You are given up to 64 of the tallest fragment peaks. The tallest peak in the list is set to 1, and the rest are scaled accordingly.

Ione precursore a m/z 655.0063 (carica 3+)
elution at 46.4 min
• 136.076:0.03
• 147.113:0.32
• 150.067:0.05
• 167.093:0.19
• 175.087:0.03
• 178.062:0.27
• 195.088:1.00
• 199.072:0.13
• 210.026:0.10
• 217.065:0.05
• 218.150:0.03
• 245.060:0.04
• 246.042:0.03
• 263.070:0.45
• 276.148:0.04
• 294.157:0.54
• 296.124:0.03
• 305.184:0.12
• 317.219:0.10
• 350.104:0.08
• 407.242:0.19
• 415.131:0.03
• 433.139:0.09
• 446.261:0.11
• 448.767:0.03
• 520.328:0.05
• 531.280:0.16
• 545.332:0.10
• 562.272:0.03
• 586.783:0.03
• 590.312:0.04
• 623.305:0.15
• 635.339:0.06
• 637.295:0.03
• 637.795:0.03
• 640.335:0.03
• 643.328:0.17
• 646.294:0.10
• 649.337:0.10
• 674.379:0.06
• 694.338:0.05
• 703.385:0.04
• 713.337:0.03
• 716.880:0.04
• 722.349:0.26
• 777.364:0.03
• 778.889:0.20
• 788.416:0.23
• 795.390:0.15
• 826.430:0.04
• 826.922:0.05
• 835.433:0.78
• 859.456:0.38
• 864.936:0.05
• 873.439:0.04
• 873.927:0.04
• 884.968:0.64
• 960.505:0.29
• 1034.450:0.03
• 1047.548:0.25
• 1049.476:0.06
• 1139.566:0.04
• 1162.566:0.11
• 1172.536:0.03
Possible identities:
  GHVLLHRTPEEYPESAK [0.99]
Modifications: none
Formula: C87H135N25O27
Precursor error: +0.6 ppm
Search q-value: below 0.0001
Protein match: N(G),N(G)-dimethylarginine dimethylaminohydrolase 1 (Ddah1, Q9CWS0)
Species: Mus musculus
Order not shown by the fragments: G1-H2, H6-T8, P9-E11, P13-E14
Fragment ions: imm(Y) (136.076) | y1 (147.113) | a2 (167.093) | b2 (195.088) | y2 (218.150) | b3-H2O (276.148) | b3 (294.157) | y3 (305.184) | b4 (407.242) | b8-H2O^2 (448.767) | b5 (520.328) | y5 (531.280) | y15^3 (590.312) | b11^2 (635.339) | prec-NH3^3 (649.337) | y6 (694.338) | y12-H2O^2 (713.337) | b12^2 (716.880) | y12^2 (722.349) | y13^2 (778.889) | y14-H2O^2 (826.430) | y14-NH3^2 (826.922) | y14^2 (835.433) | b15^2 (873.439) | y15^2 (884.968) | y9 (1049.476)
Looks chimeric with: M(+15.99)DSTANEVEAVK [z=2] - b2 (263.070) | y3 (317.219) | b3 (350.104) | y4 (446.261) | y5 (545.332) | y6 (674.379) | y7 (788.416) | y8 (859.456) | y9 (960.505) | y11 (1162.566)

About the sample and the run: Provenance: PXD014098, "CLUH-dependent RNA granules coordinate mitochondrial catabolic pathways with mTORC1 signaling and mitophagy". Sample origin: Mus musculus. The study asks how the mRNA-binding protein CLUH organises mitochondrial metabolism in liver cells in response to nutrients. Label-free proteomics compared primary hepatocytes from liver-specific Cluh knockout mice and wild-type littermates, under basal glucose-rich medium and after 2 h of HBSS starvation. The sample: material: primary hepatocytes; genotype: liver-specific Cluh knockout. Digest: trypsin. Instrument: Q Exactive; fragmentation: HCD.